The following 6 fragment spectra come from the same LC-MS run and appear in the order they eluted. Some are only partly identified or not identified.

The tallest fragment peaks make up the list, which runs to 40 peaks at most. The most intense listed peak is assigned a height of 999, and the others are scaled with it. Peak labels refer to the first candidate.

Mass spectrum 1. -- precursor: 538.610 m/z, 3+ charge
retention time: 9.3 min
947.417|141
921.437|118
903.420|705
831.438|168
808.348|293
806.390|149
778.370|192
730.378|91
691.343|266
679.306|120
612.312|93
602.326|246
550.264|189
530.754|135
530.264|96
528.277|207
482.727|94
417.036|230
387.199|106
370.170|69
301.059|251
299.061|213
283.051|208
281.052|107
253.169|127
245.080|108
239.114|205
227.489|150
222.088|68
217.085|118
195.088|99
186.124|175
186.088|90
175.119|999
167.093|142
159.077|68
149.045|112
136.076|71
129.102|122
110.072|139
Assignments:
612.312 → y5+
806.390 → y7+ +GH
239.114 → b2+ +TH
129.102 → y1-H2O+
186.124 → y2-H2O+
530.264 → y10-H2O++
530.754 → y10-NH3++
110.072 → H immonium
Shortlist:
1. THANIGTIGHVD(cam)HGK: 20%
2. THANIGTIGHVDH(cam)GK: 20%
Too few site-determining ions to place the modification firmly.

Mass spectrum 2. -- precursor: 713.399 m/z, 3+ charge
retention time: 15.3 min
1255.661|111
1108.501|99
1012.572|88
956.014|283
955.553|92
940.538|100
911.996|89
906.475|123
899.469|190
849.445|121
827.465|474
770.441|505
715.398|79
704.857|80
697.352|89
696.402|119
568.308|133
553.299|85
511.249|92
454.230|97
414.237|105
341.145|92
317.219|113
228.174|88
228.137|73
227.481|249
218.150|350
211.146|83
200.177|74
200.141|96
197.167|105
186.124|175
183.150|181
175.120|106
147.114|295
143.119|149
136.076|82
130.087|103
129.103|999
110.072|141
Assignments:
147.114 → y1+ +K
218.150 → y2+ +A
317.219 → y3+ +V
827.465 → y7+
414.237 → y7++
955.553 → y8+ +K
1012.572 → y9+ +G
1255.661 → y11+ +NE
899.469 → y16++
956.014 → y17++ +L
228.174 → b2+ +KV
770.441 → b7+
129.103 → y1-H2O+
130.087 → y1-NH3+
200.141 → y2-H2O+
211.146 → b2-NH3+
200.177 → a2+
186.124 → int GK
511.249 → int PE(cam)NI
Shortlist:
1. KVLTEQALNEGKPE(cam)NIVAK: 60%
2. KVLTE(cam)QALNEGKPENIVAK: 10%
Too few site-determining ions to place the modification firmly.

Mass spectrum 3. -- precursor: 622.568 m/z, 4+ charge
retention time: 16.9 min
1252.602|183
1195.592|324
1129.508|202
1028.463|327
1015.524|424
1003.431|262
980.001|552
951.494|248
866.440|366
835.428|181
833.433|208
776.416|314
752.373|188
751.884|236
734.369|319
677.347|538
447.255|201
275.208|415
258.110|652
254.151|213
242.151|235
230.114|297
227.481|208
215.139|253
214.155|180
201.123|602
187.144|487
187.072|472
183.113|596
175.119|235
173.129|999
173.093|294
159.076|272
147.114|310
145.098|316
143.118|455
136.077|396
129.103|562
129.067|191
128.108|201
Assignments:
147.114 → y1+ +K
275.208 → y2+ +K
447.255 → y4+ +GD
677.347 → y6+ +TE
776.416 → y7+ +V
1195.592 → y11+
751.884 → y13++ +H(cam)I
866.440 → y15++ +TQ
951.494 → y17++ +GI
980.001 → y18++ +G
1015.524 → y19++ +A
201.123 → b2+ +VT
129.103 → y1-H2O+
183.113 → b2-H2O+
254.151 → b3-H2O+
173.129 → a2+
129.067 → int AG
145.098 → int TA-CO
159.076 → int GE-CO
173.093 → int TA
187.072 → int GE
187.144 → int IT-CO
215.139 → int IT
230.114 → int TQ
242.151 → int IGA
258.110 → int AGE
136.077 → Y immonium
Shortlist:
1. VTAGEAGGITQH(cam)IGAYQVTEGDKK: 50%
2. VTAGEAGGITQHIGAYQVTE(cam)GDKK: 15%
Too few site-determining ions to place the modification firmly.

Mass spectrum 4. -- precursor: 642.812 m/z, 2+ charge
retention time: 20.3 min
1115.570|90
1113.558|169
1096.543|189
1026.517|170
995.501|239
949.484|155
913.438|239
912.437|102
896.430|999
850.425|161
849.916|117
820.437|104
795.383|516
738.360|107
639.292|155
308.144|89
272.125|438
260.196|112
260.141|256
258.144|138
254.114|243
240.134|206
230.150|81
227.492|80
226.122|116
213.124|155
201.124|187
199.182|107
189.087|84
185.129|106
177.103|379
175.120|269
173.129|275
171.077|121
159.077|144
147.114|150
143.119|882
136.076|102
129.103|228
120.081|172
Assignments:
175.120 → y1+ +R
639.292 → y4+ +E(cam)MF
738.360 → y5+ +V
795.383 → y6+ +G
896.430 → y7+ +T
995.501 → y8+ +V
1096.543 → y9+ +T
189.087 → b2+ +ST
171.077 → b2-H2O+
272.125 → b3-H2O+
240.134 → int VTG-H2O
258.144 → int VTG
120.081 → F immonium
Shortlist:
1. STTVTGVE(cam)MFR: 50%
2. STTVTGVEM(cam)FR: 25%
Too few site-determining ions to place the modification firmly.

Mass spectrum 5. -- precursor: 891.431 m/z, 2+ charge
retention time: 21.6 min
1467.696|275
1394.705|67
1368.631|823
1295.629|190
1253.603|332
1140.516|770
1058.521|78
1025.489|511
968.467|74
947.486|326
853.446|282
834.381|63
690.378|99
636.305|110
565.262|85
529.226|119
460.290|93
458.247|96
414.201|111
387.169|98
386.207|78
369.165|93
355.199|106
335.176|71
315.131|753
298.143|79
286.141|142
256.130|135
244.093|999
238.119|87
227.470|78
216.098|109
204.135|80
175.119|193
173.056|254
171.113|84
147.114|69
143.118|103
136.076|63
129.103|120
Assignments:
147.114 → y1+ +K
204.135 → y2+ +G
335.176 → y3+ +M
565.262 → y5+ +TE
636.305 → y6+ +A
947.486 → y9+ +PTL
1295.629 → y12+ +GYQ
1394.705 → y13+ +V
387.169 → b4+
834.381 → b8+
129.103 → y1-H2O+
1058.521 → y10-NH3+
369.165 → b4-H2O+
136.076 → Y immonium
Shortlist:
1. MPSAVGYQPTLATEMGK as its M+1 isotope: 99%
Chemical formula: C77H125N19O25S2
Theoretical neutral mass: 1779.8535 Da
Residues the ladder does not order: M1-A4, G6-Q8, P9-L11, T13-E14

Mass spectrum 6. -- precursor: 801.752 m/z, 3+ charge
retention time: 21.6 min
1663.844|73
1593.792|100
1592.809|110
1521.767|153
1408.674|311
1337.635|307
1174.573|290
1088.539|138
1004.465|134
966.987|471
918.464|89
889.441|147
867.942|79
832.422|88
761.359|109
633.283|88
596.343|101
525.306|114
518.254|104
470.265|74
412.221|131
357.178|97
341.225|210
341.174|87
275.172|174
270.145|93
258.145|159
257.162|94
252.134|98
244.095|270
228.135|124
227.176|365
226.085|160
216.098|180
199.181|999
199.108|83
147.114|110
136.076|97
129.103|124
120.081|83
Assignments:
147.114 → y1+ +K
275.172 → y2+ +Q
518.254 → y4+ +QD
633.283 → y5+ +D
889.441 → y7+ +KQ
1004.465 → y8+ +D
1174.573 → y10+ +GL
1337.635 → y11+ +Y
1408.674 → y12+ +A
1521.767 → y13+ +L
1592.809 → y14+ +A
1663.844 → y15+ +A
832.422 → y15++
867.942 → y16++ +A
918.464 → y17++ +T
966.987 → y18++ +P
1088.539 → y20++ +NE
227.176 → b2+ +II
470.265 → b4+ +NE
129.103 → y1-H2O+
257.162 → y2-H2O+
258.145 → y2-NH3+
199.181 → a2+
199.108 → int PT
216.098 → int NE-CO
226.085 → int NE-H2O
228.135 → int IN
244.095 → int NE
252.134 → int PTA-H2O
270.145 → int PTA
357.178 → int INE
412.221 → int PTAAA
525.306 → int PTAAAL
136.076 → Y immonium
Shortlist:
1. IINEPTAAALAYGLDKQDQDQK as its M+1 isotope: 99%
Chemical formula: C104H168N28O37
Theoretical neutral mass: 2401.2125 Da
Residues the ladder does not order: N3-E4, G13-L14, K16-Q17, Q19-D20

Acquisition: The protease here was trypsin. Instrument: Q Exactive HF; fragmentation: HCD.